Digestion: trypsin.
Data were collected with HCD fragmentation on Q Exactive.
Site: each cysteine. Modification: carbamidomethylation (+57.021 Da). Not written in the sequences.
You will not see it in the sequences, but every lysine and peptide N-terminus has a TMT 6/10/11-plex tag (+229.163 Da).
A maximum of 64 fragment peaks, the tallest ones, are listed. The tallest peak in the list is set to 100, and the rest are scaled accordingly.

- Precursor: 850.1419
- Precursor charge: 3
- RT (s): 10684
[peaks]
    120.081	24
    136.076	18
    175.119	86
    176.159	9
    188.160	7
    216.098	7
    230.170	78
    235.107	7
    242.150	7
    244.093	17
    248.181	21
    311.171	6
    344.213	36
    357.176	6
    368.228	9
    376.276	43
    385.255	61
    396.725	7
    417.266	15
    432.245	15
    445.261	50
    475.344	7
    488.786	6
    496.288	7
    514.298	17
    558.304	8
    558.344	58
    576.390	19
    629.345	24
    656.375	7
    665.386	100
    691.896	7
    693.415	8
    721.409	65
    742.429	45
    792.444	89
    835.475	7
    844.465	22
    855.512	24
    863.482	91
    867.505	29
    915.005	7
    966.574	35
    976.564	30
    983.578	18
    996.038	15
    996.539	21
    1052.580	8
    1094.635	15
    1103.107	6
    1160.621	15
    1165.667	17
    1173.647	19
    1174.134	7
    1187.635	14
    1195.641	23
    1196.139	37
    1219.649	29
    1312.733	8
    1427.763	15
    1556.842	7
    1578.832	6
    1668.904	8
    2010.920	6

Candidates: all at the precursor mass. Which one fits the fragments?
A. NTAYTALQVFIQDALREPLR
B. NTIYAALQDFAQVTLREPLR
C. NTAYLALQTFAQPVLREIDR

Select B (NTIYAALQDFAQVTLREPLR). Matched b and y ion counts: 8 for A, 15 for B and 9 for C.

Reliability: 99%
Annotated peaks:
y11²⁺ 665.386
b6 863.482
b5 792.444
y1 175.119
cleaved tag 230.170
b4 721.409
y3 385.255
b3 558.344
b2 445.261
b1 344.213
y8-NH3 966.574
b7 976.564
b9 1219.649
y7-NH3 867.505
F immonium 120.081
precursor-NH3³⁺ 844.465
y17²⁺+i 996.539
Y immonium 136.076
y10-NH3 1165.667
internal-QD 244.093
y4 514.298
y17²⁺ 996.038
y12-NH3 1427.763
a2 417.266
y9-NH3 1094.635
y3-NH3 368.228
y11-NH3 1312.733
a4 693.415
y18²⁺ 1052.580
y14-NH3 1668.904
internal-LQ 242.150
y11-H2O²⁺ 656.375
y4-H2O 496.288
internal-YA 235.107
internal-QD-CO 216.098
y19²⁺ 1103.107
internal-LQD 357.176